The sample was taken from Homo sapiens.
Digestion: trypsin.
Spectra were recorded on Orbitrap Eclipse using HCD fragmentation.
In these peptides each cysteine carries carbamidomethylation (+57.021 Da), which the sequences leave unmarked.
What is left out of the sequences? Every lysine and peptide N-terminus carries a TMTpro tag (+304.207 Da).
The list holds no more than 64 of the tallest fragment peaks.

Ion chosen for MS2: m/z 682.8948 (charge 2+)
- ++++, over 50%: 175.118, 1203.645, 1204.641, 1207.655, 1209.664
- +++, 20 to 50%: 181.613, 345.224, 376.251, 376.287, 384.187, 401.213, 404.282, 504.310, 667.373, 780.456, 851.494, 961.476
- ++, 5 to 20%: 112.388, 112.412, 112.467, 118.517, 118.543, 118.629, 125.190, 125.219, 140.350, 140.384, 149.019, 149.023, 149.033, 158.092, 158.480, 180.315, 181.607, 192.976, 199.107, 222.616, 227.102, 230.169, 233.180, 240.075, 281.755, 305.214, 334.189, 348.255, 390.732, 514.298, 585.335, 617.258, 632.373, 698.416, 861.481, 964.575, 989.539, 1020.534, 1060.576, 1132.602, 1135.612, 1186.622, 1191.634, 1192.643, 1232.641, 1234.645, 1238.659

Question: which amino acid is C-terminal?
Arginine, written R.

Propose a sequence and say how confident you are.
AQYLALPER 0.99

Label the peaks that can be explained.
y1 175.118
y3 401.213
y4 514.298
y5 585.335
y6 698.416
y7 861.481
y8 989.539
b1 376.251
b2 504.310
b3 667.373
b4 780.456
b5 851.494
b6 964.575
y1-NH3 158.092
y3-NH3 384.187
a1 348.255
cleaved tag 305.214